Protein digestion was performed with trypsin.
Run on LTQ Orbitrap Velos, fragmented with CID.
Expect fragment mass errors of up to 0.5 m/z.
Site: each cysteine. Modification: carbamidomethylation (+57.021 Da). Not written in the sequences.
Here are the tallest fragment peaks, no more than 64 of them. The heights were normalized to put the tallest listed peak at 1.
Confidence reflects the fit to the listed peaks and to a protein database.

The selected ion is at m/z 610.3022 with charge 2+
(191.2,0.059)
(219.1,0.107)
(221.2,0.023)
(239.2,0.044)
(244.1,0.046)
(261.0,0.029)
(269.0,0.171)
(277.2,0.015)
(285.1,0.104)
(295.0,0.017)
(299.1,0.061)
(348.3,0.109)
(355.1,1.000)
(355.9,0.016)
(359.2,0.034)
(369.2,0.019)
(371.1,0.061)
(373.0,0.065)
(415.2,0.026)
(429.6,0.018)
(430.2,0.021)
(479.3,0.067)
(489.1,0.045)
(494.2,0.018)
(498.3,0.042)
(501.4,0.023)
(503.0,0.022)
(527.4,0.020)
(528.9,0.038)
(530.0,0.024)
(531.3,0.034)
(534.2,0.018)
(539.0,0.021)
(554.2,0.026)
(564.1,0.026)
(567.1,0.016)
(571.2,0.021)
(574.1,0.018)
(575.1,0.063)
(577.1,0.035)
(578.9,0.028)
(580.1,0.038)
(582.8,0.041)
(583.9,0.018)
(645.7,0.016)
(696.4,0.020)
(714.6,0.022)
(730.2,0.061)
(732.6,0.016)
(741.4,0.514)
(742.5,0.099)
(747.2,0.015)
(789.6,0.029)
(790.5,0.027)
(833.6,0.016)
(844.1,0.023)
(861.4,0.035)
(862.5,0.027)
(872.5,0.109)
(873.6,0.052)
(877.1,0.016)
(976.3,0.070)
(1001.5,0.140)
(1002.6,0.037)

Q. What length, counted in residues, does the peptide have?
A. Length: 11 residues.

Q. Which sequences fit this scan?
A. AFEMPLTADPK, probability 0.99

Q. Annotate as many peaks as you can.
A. 741.4 is y7; 1001.5 is y9; 348.3 is b3; 872.5 is y8; 219.1 is b2; 742.5 is y7 13C; 976.3 is b9; 479.3 is b4; 191.2 is a2; 873.6 is y8 13C; 244.1 is y2; 1002.6 is y9 13C; 861.4 is b8; 531.3 is y5; 359.2 is y3; 501.4 is y9^2+; 430.2 is y4